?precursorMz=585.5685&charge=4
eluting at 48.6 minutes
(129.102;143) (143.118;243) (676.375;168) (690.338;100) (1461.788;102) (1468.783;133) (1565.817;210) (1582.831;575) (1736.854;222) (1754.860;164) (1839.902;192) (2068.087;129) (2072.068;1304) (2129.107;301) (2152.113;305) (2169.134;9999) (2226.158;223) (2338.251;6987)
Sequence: GIPPDQQRLIFAGKQLEDGRT (prob. 60%)
Fragment matches:
a2	143.118
y6	690.338
y18	2072.068
y19-NH3	2152.113
y19	2169.134

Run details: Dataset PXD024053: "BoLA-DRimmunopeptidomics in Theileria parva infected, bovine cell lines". The biological source of the sample is Bos taurus. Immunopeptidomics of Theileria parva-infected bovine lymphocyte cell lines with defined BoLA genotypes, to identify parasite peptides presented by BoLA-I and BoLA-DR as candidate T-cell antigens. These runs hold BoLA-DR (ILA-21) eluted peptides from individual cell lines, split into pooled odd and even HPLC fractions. Measurement was carried out with no protease digestion.